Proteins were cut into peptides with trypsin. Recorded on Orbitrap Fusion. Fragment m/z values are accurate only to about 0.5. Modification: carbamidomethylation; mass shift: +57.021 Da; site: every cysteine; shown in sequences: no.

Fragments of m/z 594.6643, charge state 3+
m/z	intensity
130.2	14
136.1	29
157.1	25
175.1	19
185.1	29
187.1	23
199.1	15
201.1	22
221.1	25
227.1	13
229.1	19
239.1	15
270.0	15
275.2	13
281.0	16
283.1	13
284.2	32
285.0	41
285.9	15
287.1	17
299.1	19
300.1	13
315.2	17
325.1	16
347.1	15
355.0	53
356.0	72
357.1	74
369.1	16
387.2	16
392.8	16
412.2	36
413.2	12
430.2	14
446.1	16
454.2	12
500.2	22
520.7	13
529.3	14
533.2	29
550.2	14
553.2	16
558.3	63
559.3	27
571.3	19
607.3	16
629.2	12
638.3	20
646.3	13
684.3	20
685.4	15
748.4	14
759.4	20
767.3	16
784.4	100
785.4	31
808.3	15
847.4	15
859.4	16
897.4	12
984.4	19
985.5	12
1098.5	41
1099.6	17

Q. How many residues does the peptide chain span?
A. 16 residues.

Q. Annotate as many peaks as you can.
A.
ion	m/z
y6	784.4
y4	558.3
y9	1098.5
b3	284.2
y6 isotope	785.4
b2	185.1
y4 isotope	559.3
a2	157.1
b5	500.2
b7	684.3
b6	571.3
y9 isotope	1099.6
y6++	392.8
y9++	550.2
y2	275.2
y7	897.4

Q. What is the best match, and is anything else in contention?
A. LAVESAINSLPEPWKK
Reliability: almost certain, 99%